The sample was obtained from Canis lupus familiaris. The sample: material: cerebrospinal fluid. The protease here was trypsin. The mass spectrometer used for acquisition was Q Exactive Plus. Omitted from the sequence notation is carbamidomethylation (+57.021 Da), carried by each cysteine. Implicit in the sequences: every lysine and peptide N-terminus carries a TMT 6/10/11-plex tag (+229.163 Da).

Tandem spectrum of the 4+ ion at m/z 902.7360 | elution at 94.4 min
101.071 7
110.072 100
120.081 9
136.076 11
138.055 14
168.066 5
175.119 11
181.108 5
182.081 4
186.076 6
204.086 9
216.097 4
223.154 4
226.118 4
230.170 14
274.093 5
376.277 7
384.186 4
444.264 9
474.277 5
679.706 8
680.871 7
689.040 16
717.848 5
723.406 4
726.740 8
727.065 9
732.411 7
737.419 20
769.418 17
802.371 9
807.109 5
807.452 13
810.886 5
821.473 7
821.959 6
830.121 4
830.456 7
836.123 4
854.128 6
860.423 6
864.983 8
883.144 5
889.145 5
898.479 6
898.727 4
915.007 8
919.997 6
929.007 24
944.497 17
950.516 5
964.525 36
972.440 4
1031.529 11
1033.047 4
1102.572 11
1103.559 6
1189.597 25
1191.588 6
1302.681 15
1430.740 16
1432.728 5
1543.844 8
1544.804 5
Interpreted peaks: 175.12 (y1 +R) | 944.50 (y8) | 1031.53 (y9 +S) | 1102.57 (y10 +A) | 1189.60 (y11 +S) | 1302.68 (y12 +I) | 1430.74 (y13 +Q) | 1543.84 (y14 +L) | 444.26 (b2 +VD) | 474.28 (b6++) | 680.87 (b10++) | 737.42 (b11++ +L) | 821.47 (b13++ +PA) | 864.98 (b14++ +S) | 929.01 (b15++ +Q) | 964.53 (b16++ +A) | 1033.05 (b17++ +H) | 689.04 (b17+++) | 726.74 (b18+++ +L) | 769.42 (b19+++ +Q) | 807.11 (b20+++ +I) | 836.12 (b21+++ +S) | 920.00 (b15-H2O++) | 898.48 (precursor-NH3++++) | 216.10 (int. QS) | 226.12 (int. PQ) | 384.19 (int. PASQ) | 101.07 (imm Q) | 110.07 (imm H) | 120.08 (imm F) | 230.17 (cleaved tag) | 898.73 (precursor-NH3++++ M+1)
Candidate: VDLSFRPTQSLPASQAHLQISASPQSLCALR [almost certain, 99%]
Modifications: only the fixed ones | Chemical formula: C154[13C]4H260N45[15N]O48S | Intensity explained: 68% | Backbone bonds with an ion: 16 of 30 | Taxon: Canis lupus | Order not fixed by the main ion series: V1-D2, L3-R6, P7-S10, P12-A13, P24-L30